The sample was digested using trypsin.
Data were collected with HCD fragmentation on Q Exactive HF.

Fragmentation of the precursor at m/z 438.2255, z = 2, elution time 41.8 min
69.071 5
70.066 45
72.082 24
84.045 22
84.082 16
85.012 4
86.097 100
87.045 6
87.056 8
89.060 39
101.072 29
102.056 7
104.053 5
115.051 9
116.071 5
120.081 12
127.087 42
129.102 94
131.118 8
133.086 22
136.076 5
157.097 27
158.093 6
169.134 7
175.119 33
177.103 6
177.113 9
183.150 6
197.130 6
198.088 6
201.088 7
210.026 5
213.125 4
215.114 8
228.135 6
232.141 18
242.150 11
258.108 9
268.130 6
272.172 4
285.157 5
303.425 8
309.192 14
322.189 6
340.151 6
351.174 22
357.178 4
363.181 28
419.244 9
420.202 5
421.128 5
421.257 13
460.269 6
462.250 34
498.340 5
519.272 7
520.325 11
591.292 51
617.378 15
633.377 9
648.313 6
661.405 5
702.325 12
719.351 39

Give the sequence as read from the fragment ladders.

Precursor record: m/z 438.2255 | charge 2+ | neutral mass 874.436 Da.

y series, read from the C-terminus, starting from water plus a proton (19.018):
y1 175.119: +156.101 = R
y2 232.141: +57.022 = G
y3 363.181: +131.040 = M
y4 462.250: +99.069 = V
y5 591.292: +129.042 = E
y6 719.351: +128.059 = Q
Taking the last y ion from MH+ leaves 156.09 = tentatively R, or G + V, order unknown

The b ions, taken from the N-terminus, build up from a proton (1.007):
b? 157.097: +156.090 = tentatively R, or G + V, order unknown
b? 285.157: +128.060 = Q

Combined: {156.090}QEVMGR. These steps give only the mass of each gap.

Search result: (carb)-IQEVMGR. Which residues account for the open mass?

- (carb)-I: calculated 156.090, observed 156.090
Its calculated mass is 874.433 Da, and the precursor gives 874.436.

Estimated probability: 0.90
Assignments:
imm(V) 72.082
imm(E-H2O) 84.045
imm(L/I) 86.097
imm(Q) 101.072
imm(E) 102.056
imm(M) 104.053
a1 129.102
b1 157.097
y1-NH3 158.093
y1 175.119
y2-NH3 215.114
y2 232.141
int QE 258.108
b2-NH3 268.130
b2 285.157
y6-H2O²⁺ 351.174
int QEV 357.178
y3 363.181
y4 462.250
y5 591.292
y6-NH3 702.325
y6 719.351